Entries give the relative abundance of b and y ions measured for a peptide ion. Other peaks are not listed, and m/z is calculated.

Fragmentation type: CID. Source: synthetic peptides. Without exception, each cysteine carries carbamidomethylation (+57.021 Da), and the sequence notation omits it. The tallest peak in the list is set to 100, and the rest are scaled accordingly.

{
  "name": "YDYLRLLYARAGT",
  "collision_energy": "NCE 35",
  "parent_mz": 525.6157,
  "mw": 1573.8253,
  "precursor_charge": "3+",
  "peakList": [[279.098,13,"b2"],[319.666,6,"y6 2+"],[356.177,2,"b5 2+"],[376.208,2,"y7 2+"],[404.225,3,"y4"],[412.719,9,"b6 2+"],[432.751,3,"y8 2+"],[442.161,4,"b3"],[469.261,28,"b7 2+"],[475.262,17,"y5"],[510.801,9,"y9 2+"],[550.792,4,"b8 2+"],[567.343,18,"y10 2+"],[586.311,1,"b9 2+"],[638.326,44,"y6"],[648.875,100,"y11 2+"],[664.362,3,"b10 2+"],[699.880,4,"b11 2+"],[706.388,28,"y12 2+"],[711.346,6,"b5"],[728.391,11,"b12 2+"],[751.410,7,"y7"],[824.430,6,"b6"],[937.514,5,"b7"]]
}

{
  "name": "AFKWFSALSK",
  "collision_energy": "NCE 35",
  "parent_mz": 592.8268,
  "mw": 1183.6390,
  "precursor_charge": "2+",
  "peakList": [[219.113,2,"b2"],[234.145,3,"y2"],[347.229,8,"y3"],[418.266,3,"y4"],[483.774,57,"y8 2+"],[505.298,14,"y5"],[533.287,19,"b4"],[557.308,9,"y9 2+"],[652.366,41,"y6"],[680.355,6,"b5"],[767.388,2,"b6"],[838.446,100,"y7"],[951.509,6,"b8"],[966.541,14,"y8"],[1038.541,4,"b9"]]
}

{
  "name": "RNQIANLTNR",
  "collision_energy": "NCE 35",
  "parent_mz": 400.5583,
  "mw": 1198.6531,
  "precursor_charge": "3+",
  "peakList": [[175.119,4,"y1"],[200.109,5,"b3 2+"],[252.150,6,"y4 2+"],[256.651,52,"b4 2+"],[271.151,6,"b2"],[289.162,16,"y2"],[292.169,100,"b5 2+"],[309.172,29,"y5 2+"],[344.690,10,"y6 2+"],[349.191,28,"b6 2+"],[390.210,94,"y3"],[399.210,4,"b3"],[405.733,6,"b7 2+"],[456.257,10,"b8 2+"],[503.294,21,"y4"],[512.294,34,"b4"],[513.278,14,"b9 2+"],[522.283,2,"y9 2+"],[583.331,23,"b5"],[617.337,59,"y5"],[688.374,13,"y6"],[697.374,18,"b6"]]
}

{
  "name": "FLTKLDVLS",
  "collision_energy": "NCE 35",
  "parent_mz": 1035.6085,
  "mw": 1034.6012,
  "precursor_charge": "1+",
  "peakList": [[490.302,2,"b4"],[546.313,7,"y5"],[603.386,8,"b5"],[674.408,3,"y6"],[718.413,11,"b6"],[775.456,11,"y7"],[817.482,50,"b7"],[930.566,100,"b8"]]
}

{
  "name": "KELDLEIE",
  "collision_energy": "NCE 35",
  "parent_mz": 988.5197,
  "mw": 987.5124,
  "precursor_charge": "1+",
  "peakList": [[371.229,6,"b3"],[486.256,14,"b4"],[599.340,17,"b5"],[728.383,45,"b6"],[731.382,2,"y6"],[841.467,100,"b7"],[860.425,2,"y7"]]
}

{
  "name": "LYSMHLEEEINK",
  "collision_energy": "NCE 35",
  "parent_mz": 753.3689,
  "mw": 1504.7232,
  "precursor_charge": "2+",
  "peakList": [[261.156,13,"y2"],[277.155,7,"b2"],[364.187,15,"b3"],[374.240,12,"y3"],[495.227,2,"b4"],[502.231,1,"b8 2+"],[503.282,20,"y4"],[506.259,35,"y8 2+"],[566.753,3,"b9 2+"],[571.779,17,"y9 2+"],[615.295,100,"y10 2+"],[623.295,1,"b10 2+"],[632.286,49,"b5"],[680.316,2,"b11 2+"],[696.827,41,"y11 2+"],[745.370,27,"b6"],[761.368,25,"y6"],[874.413,85,"b7"],[1003.455,25,"b8"],[1011.511,63,"y8"],[1132.498,35,"b9"],[1142.551,16,"y9"],[1229.583,39,"y10"],[1245.582,37,"b10"],[1359.625,15,"b11"],[1392.646,1,"y11"]]
}

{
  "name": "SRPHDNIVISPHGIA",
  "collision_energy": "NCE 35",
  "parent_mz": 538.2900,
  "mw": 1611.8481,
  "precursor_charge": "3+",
  "peakList": [[171.100,2,"b3 2+"],[199.113,2,"y4 2+"],[203.139,18,"y2"],[244.140,4,"b2"],[291.156,1,"y6 2+"],[297.143,11,"b5 2+"],[341.193,2,"b3"],[347.698,4,"y7 2+"],[354.165,49,"b6 2+"],[397.219,63,"y4"],[410.707,89,"b7 2+"],[453.774,7,"y9 2+"],[460.241,100,"b8 2+"],[478.252,9,"b4"],[494.272,26,"y5"],[510.795,30,"y10 2+"],[516.783,16,"b9 2+"],[560.299,7,"b10 2+"],[568.309,2,"y11 2+"],[581.304,22,"y6"],[593.279,10,"b5"],[608.825,4,"b11 2+"],[636.838,2,"y12 2+"],[677.355,17,"b12 2+"],[685.365,10,"y13 2+"],[694.388,71,"y7"],[705.865,11,"b13 2+"],[707.322,12,"b6"],[762.408,6,"b14 2+"],[763.415,2,"y14 2+"],[793.457,51,"y8"],[820.406,15,"b7"],[906.541,5,"y9"],[919.474,5,"b8"],[1020.584,2,"y10"]]
}